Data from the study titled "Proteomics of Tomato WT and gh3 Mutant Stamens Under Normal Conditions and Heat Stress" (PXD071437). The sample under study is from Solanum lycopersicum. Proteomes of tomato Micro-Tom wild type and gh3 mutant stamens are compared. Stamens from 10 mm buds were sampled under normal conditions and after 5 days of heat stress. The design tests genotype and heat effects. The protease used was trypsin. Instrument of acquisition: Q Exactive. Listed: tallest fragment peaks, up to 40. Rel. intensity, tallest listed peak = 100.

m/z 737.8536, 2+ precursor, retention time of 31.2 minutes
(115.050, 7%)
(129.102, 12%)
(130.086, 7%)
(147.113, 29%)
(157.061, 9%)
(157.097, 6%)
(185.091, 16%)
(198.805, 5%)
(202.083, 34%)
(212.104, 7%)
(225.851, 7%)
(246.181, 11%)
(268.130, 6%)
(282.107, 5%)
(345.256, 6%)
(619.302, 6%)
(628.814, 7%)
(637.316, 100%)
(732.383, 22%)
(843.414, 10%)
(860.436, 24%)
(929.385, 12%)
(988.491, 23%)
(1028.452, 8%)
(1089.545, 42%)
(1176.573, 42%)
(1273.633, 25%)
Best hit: SNPSTQQEEEVVK (99%)
Mods: none
Molecular formula: C60H99N17O26
Error: -1.4 ppm
Cleavages seen: 8 of 12
Taxon: Solanum lycopersicum
Ion assignments:
* 129.102 = y1-18
* 130.086 = y1-17
* 147.113 = y1
* 157.097 = internal-PS-28
* 185.091 = internal-PS
* 202.083 = b2
* 212.104 = internal-NP
* 246.181 = y2
* 282.107 = b3-17
* 637.316 = y11(2+)
* 732.383 = y6
* 843.414 = y7-17
* 860.436 = y7
* 988.491 = y8
* 1089.545 = y9
* 1176.573 = y10
* 1273.633 = y11